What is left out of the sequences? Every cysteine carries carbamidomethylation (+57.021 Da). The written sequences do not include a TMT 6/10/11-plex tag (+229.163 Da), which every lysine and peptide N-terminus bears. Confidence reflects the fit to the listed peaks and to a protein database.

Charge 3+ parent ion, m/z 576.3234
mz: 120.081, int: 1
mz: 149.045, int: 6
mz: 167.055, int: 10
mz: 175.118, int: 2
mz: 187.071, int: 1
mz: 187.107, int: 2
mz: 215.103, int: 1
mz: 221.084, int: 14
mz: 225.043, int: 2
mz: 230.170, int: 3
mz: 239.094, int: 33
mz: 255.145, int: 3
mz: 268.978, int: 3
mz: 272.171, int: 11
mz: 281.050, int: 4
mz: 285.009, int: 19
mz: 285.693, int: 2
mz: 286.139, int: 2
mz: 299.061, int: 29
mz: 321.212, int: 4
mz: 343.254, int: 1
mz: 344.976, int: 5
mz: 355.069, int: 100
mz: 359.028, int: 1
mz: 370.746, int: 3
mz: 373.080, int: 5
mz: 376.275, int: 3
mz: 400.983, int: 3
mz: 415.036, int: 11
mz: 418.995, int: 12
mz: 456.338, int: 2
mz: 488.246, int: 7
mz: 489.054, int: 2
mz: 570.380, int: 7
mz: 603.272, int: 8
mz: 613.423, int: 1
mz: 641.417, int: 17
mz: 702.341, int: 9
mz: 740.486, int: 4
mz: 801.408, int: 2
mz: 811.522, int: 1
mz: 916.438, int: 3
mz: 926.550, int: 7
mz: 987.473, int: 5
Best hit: LINAVADVVN[Deamidated]SEPR (confidence 99%)
Elemental formula: C72[13C]4H128N19[15N]O25; Theoretical neutral mass: 1725.9464 Da; Precursor mass error: +1.1 ppm; Bonds covered: 12 of 13; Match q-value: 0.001; Species: Oceanidesulfovibrio marinus
Fragment matches:
m/z 175.12: y1
m/z 230.17: whole tag
m/z 255.15: y2-NH3
m/z 272.17: y2
m/z 286.14: internal VAD
m/z 343.25: b1
m/z 456.34: b2
m/z 488.25: y4
m/z 570.38: b3
m/z 603.27: y5
m/z 613.42: a4
m/z 641.42: b4
m/z 702.34: y6
m/z 740.49: b5
m/z 801.41: y7
m/z 811.52: b6
m/z 916.44: y8
m/z 926.55: b7
m/z 987.47: y9

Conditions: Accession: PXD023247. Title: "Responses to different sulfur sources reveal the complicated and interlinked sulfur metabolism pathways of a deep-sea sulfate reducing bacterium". The biological source of the sample is Oceanidesulfovibrio marinus. Experimental condition: run type: fraction series; strain: CS1; material: cells. Enzyme used for proteolysis: trypsin. Precursors were fragmented using HCD; instrument: Q Exactive Plus.